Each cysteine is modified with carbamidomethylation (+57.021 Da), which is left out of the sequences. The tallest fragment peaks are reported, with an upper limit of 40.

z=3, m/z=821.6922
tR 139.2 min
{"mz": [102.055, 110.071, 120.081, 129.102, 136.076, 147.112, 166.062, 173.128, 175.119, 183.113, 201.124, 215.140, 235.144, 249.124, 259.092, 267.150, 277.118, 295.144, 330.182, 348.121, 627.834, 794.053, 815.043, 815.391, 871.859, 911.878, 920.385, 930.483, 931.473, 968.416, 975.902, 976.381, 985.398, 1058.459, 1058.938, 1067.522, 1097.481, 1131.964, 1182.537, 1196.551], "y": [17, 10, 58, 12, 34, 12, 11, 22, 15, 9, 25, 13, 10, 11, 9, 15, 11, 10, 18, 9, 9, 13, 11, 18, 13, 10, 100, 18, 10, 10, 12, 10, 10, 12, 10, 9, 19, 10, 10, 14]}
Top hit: VTFFEPGSGDEN(+0.98)GTSNKEDEFR
Probability: 90%
Calculated mass: 2462.0510 Da | Intensity explained: 55% | Protein's organism: Homo sapiens
Peak identities: 175.12 [y1], 1182.54 [y10], 871.86 [y16 2+], 920.39 [y17 2+], 1131.96 [y20 2+], 201.12 [b2], 911.88 [y17-NH3 2+], 975.90 [y18-H2O 2+], 183.11 [b2-H2O], 330.18 [b3-H2O], 173.13 [a2], 249.12 [internal TF], 267.15 [internal FF-CO], 277.12 [internal FE], 295.14 [internal FF], 102.06 [immonium E], 120.08 [immonium F]

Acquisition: The sample is from Homo sapiens. The sample: material: prostate tissue (FFPE); method: Super-SILAC spike-in, Q Exactive; extract: whole cell protein extract, FASP, SAX fractionated. enzyme=trypsin. Fragmentation by HCD.